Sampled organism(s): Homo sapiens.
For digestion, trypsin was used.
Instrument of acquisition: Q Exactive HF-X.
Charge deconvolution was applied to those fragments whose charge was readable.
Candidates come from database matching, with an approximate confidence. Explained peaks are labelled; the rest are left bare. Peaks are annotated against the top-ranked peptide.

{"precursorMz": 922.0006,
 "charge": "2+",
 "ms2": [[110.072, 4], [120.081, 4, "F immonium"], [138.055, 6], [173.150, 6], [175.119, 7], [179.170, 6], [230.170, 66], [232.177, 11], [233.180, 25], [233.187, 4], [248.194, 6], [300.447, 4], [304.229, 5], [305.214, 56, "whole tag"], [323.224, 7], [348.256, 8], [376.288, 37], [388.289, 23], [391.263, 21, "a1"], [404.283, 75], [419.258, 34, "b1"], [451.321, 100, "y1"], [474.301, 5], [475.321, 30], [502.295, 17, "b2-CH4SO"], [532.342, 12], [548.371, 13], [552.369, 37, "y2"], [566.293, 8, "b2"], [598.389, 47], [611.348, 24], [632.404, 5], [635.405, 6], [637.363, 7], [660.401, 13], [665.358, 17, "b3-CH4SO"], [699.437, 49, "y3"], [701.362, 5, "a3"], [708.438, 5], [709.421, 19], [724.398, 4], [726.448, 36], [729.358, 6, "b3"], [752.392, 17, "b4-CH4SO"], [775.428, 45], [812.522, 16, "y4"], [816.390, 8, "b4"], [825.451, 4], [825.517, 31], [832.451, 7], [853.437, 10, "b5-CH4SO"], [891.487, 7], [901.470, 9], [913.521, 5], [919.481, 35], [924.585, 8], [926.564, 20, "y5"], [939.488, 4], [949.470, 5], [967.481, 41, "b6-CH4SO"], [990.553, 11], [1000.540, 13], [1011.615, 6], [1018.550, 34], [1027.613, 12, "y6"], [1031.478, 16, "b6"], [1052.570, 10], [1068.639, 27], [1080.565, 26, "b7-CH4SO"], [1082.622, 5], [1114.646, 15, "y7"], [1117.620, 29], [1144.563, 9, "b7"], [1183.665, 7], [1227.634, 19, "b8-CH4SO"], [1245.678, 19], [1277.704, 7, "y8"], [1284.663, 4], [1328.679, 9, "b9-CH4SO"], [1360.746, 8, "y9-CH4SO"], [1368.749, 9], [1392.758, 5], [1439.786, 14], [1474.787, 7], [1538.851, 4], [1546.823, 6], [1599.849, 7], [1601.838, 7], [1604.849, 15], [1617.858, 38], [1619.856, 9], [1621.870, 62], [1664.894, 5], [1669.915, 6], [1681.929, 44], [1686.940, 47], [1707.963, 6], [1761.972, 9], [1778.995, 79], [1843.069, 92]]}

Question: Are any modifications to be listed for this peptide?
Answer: Yes. Modification entry: a TMTpro tag on the N-terminus, oxidation on M2 and a TMTpro tag on K10.

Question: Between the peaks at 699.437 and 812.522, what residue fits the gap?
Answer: With a residue mass of 113.084, leucine or isoleucine (L/I) matches the gap of 113.085.

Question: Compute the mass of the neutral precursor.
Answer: Neutral mass = 2 × (m/z − 1.00728) = 1841.987 Da.

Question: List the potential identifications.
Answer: {"[TMTpro]-NM[Oxidation]YSTNIFTK[TMTpro]": 0.99}

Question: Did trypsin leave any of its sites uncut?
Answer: It has none.

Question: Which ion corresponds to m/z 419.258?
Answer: The ion b1 accounts for m/z 419.258: the first residue (N), charge 1+.

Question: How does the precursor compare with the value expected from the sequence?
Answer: From the calculated m/z, 921.9994, an error of +1.3 ppm follows.

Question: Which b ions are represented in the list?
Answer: b1, b2, b3, b4, b6 and b7.